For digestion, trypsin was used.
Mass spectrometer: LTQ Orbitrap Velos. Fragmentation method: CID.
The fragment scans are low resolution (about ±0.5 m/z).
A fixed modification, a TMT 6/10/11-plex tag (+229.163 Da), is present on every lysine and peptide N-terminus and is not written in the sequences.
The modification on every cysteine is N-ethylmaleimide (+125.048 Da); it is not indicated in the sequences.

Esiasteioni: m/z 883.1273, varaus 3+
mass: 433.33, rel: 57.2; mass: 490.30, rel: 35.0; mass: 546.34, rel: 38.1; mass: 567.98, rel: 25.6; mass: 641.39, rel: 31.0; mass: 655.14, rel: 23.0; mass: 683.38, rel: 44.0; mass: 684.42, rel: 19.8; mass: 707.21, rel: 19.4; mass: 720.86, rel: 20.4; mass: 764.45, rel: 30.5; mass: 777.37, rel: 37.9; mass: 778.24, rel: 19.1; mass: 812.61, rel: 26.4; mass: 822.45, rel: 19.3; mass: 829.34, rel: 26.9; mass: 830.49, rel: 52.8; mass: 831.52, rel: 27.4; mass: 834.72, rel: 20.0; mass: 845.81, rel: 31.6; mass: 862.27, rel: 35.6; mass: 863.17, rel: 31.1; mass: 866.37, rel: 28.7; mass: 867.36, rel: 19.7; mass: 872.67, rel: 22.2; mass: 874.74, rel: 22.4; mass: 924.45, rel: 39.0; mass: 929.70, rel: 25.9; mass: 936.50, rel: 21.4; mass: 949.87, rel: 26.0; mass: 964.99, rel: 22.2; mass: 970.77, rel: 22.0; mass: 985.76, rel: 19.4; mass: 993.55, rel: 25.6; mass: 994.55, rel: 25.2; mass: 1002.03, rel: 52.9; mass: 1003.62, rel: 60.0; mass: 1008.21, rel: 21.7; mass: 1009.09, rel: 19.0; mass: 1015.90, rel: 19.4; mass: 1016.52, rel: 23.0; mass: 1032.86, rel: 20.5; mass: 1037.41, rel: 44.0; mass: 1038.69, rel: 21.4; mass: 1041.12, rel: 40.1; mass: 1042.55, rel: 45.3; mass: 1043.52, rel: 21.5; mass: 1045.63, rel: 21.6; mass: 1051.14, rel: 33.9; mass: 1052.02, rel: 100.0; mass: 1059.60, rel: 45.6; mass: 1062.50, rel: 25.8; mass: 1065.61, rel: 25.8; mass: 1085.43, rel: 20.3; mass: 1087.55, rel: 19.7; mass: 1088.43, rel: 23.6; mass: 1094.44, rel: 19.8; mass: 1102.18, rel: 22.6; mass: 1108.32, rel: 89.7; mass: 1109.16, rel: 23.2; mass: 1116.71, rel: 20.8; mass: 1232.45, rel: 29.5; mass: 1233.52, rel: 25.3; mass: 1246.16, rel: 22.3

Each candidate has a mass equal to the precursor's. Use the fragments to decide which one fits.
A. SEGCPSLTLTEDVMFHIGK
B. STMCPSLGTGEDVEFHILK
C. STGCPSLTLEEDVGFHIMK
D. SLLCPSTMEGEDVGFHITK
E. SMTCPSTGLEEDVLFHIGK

Answer: E
b and y ions matched to peaks: 7 for A, 5 for B, 1 for C, 2 for D and 13 for E.

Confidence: almost certain, 99%
Fragment assignments:
433.33  y2
546.34  y3
683.38  y4
684.42  y4 isotope
777.37  b4
778.24  b4 isotope
830.49  y5
831.52  y5 isotope
936.50  y15++
1042.55  y7
1043.52  y7 isotope
1062.50  b7
1108.32  b17++
1232.45  b9
1233.52  b9 isotope